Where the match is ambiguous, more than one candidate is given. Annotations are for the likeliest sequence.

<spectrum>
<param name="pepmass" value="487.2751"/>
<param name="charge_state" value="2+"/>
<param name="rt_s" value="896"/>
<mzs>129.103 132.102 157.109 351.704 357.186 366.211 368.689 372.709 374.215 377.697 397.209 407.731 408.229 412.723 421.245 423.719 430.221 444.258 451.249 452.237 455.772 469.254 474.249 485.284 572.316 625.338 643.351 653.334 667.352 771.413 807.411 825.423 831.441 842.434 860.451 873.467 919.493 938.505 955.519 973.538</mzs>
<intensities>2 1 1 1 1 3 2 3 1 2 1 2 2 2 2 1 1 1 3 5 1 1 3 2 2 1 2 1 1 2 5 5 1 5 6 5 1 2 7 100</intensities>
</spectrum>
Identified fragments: [(132.10, "y1"), (357.19, "b3"), (485.28, "b4"), (643.35, "b6"), (771.41, "b7"), (625.34, "b6-H2O"), (377.70, "b7-NH3++"), (825.42, "b8-NH3"), (412.72, "b8-H2O++"), (973.54, "precursor")]
Sequence: REAKGTQAL (fairly confident, 90%)
Elemental formula: C40H72N14O14
Calculated monoisotopic mass: 972.5352 Da
Mass error: +0.4 ppm
Share of listed intensity explained: 62%
Cleavages seen: 5 of 8
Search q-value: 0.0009
Source protein: Docking protein 3 (DOK3, Q7L591)
Protein positions: 248-256
Organism: Homo sapiens
Residues whose order the peaks leave open: R1-A3, G5-T6

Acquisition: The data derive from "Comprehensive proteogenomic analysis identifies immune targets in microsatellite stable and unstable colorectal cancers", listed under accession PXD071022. Organism of origin: Homo sapiens. Recorded for this sample: material: primary tumor tissue (colon); clinical group: colorectal adenocarcinoma; extract: HLA class I peptides (W6/32 immunoprecipitation). Was there a digestion step? No, the peptides were measured without protease treatment. The mass spectrometer used for acquisition was Orbitrap Ascend.